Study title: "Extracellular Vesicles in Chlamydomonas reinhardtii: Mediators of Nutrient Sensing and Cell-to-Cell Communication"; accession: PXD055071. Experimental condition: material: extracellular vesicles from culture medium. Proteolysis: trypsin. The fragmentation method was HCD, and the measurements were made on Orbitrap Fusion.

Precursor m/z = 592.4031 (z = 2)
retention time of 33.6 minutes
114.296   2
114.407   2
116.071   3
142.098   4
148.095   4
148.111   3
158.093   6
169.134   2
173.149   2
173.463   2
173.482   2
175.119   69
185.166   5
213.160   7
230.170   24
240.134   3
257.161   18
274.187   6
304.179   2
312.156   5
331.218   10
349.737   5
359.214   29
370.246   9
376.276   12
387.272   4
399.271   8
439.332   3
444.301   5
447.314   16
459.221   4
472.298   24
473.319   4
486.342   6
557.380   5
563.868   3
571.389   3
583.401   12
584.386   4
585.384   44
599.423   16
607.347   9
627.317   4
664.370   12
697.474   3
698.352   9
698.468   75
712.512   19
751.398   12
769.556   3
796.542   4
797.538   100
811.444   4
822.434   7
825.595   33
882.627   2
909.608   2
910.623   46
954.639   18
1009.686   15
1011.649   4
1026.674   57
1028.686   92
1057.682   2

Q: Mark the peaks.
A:
- y1 +R, 175.119
- y2 +V, 274.187
- y3 +I, 387.272
- y4 +V, 486.342
- y5 +L, 599.423
- y6 +I, 712.512
- y7 +L, 825.595
- b1 +[TMT6plex]-E, 359.214
- b2 +L, 472.298
- b3 +I, 585.384
- b4 +L, 698.468
- b5 +V, 797.538
- b6 +I, 910.623
- b7 +V, 1009.686
- y1-NH3, 158.093
- y2-NH3, 257.161
- y3-NH3, 370.246
- a1, 331.218
- a2, 444.301
- a3, 557.380
- a6, 882.627
- precursor-H2O^2+, 583.401
- int(LV-CO), 185.166
- int(LV), 213.160
- int(LILV), 439.332
- whole tag, 230.170

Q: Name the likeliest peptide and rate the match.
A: {"[TMT6plex]-ELILVIVR": 0.99}

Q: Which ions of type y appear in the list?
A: y1, y2, y3, y4, y5, y6 and y7.

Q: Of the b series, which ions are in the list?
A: b1, b2, b3, b4, b5, b6 and b7.

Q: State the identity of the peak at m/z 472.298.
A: Peak m/z 472.298 -> b2: the first 2 residues (EL), charge 1+.

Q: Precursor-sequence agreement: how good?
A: The expected m/z is 592.4024, making the error +1.2 ppm.